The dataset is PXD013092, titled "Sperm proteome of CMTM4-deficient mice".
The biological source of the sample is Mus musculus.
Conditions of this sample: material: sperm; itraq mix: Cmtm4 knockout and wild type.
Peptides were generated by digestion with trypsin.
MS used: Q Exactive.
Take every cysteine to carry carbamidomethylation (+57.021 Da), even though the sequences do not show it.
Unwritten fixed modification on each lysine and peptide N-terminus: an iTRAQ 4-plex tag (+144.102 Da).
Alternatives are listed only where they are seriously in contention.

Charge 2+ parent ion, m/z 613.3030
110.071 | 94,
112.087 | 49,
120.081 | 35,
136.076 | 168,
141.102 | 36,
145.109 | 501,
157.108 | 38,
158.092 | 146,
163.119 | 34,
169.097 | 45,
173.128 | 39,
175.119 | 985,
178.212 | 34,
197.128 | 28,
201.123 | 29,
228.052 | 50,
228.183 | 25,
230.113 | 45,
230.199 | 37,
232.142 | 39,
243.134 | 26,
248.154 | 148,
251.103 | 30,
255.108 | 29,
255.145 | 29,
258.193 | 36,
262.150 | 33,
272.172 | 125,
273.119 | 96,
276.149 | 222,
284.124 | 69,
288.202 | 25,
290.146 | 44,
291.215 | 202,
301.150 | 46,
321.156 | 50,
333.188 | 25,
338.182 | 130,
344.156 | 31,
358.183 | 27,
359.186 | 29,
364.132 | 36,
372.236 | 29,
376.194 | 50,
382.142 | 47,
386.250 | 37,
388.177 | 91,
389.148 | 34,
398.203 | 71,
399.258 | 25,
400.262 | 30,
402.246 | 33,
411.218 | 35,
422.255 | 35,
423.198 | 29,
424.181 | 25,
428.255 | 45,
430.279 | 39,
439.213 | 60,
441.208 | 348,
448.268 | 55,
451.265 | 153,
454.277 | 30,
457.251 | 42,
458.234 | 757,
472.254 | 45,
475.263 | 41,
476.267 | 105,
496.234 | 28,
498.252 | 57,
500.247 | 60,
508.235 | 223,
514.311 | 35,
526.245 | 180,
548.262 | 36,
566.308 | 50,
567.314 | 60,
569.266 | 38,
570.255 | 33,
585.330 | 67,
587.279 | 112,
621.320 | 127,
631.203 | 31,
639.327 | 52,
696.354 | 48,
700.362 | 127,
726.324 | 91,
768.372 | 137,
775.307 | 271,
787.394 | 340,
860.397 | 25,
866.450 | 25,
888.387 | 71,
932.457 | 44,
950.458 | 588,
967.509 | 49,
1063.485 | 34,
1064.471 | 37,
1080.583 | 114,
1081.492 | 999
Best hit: MYSIEPADR
Confidence in the match: 0.99
Other possibilities: none in contention
Calculated monoisotopic mass: 1224.5931 Da; Error: -1.3 ppm; Share of listed intensity explained: 57%; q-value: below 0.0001; Taxon: Mus musculus; Measured neutral mass: 1224.591 Da; Stretches of unproven order: P6-A7
Interpreted peaks: {"112.087": "immonium R-17", "136.076": "immonium Y", "141.102": "int. PA-28", "145.109": "cleaved tag", "157.108": "y(1)-18", "158.092": "y(1)-17", "169.097": "int. PA", "173.128": "int. SI-28", "175.119": "y(1)", "201.123": "int. SI", "243.134": "int. IE", "248.154": "a(1)", "251.103": "int. YS", "273.119": "y(2)-17", "276.149": "b(1)", "284.124": "int. PAD", "290.146": "y(2)", "344.156": "y(3)-17", "411.218": "a(2)", "439.213": "b(2)", "441.208": "y(4)-17", "458.234": "y(4)", "498.252": "a(3)", "508.235": "b(3)-18", "526.245": "b(3)", "569.266": "y(5)-18", "570.255": "y(5)-17", "587.279": "y(5)", "621.320": "b(4)-18", "639.327": "b(4)", "700.362": "y(6)", "768.372": "b(5)", "787.394": "y(7)", "950.458": "y(8)"}